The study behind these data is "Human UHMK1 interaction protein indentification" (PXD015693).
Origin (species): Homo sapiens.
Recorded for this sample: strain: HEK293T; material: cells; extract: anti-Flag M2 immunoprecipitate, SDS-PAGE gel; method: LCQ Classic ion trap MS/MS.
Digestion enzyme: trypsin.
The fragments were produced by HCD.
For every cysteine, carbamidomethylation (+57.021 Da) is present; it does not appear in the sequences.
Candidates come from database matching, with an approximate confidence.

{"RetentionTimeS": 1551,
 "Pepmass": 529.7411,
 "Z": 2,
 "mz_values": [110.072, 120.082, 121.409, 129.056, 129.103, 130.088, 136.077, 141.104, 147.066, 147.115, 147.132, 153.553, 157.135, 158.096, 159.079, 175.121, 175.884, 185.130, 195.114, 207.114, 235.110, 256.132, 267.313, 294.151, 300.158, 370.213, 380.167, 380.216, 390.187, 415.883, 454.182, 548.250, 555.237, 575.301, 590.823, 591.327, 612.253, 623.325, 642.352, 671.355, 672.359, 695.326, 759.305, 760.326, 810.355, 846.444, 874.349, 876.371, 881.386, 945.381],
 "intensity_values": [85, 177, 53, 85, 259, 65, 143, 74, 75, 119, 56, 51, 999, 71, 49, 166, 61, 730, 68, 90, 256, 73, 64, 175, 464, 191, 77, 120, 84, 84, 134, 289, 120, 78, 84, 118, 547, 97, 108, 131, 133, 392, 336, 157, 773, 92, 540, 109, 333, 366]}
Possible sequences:
#1 LADFGTCM[+15.9949]K [99%]
PTMs: oxidation on M8 | Bonds covered: 8 of 8 | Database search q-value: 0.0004 | Precursor neutral mass: 1057.468 Da | Residues whose order the peaks leave open: none
Ions assigned:
mz,ion
147.12,y1
294.15,y2
454.18,y3
555.24,y4
612.25,y5
380.17,y6(2+)
874.35,y7
945.38,y8
185.13,b2
300.16,b3
129.10,y1-18
130.09,y1-17
390.19,y3-64
695.33,y6-64
810.36,y7-64
881.39,y8-64
157.14,a2
159.08,internal GT
120.08,imm. F